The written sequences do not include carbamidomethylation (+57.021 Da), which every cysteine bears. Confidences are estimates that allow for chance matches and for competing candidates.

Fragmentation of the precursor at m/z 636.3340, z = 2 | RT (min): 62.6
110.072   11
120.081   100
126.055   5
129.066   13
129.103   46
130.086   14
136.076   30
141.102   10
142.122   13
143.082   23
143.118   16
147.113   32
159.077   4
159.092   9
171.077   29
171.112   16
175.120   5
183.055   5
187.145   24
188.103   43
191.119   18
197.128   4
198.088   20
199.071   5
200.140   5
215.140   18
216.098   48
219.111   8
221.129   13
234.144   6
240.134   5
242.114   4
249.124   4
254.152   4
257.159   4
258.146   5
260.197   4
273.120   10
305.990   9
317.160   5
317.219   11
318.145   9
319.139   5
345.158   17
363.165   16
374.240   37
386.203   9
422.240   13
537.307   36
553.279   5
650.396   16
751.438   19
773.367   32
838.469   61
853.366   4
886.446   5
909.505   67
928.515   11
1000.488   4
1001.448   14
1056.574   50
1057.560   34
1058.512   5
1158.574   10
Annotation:
ion	m/z
y1	147.113
y2	260.197
y3	317.219
y4	374.240
y5	537.307
y7	751.438
y8	838.469
y9	909.505
y10	1056.574
b2	216.098
b3	363.165
y1-H2O	129.103
y1-NH3	130.086
b2-H2O	198.088
b2-NH3	199.071
b3-H2O	345.158
a2	188.103
GI-CO internal	143.118
AS internal	159.077
GI internal	171.112
FA-CO internal	191.119
FA internal	219.111
TF-CO internal	221.129
TF internal	249.124
imm(F)	120.081
imm(Y)	136.076
Putative peptide: NTFASTLYGGIK (0.99)
PTMs: none | Calculated monoisotopic mass: 1270.6558 Da | Mass error: -1.8 ppm | Cleavages seen: 9 of 11 | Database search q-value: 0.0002 | Source protein: Oligopeptidase F (CD630_32690, Q180B4) | Taxon: Clostridioides difficile | Observed mass: 1270.653 Da | Residues the ladder does not order: N1-T2, T6-L7
Likely also present: ITGNIGYMFQK (2+, m/z 636.32): b2 215.140, b4 386.203, y3 422.240, y4 553.279, y6 773.367, y7 886.446, y8 1000.488

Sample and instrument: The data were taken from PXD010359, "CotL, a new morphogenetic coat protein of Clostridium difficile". In terms of species, the sample is from Clostridioides difficile 630. Sample conditions: strain: 630; material: spores; extract: total spore proteins, urea 8 M. Cleaved with trypsin. Precursors were fragmented using HCD; instrument: Q Exactive HF.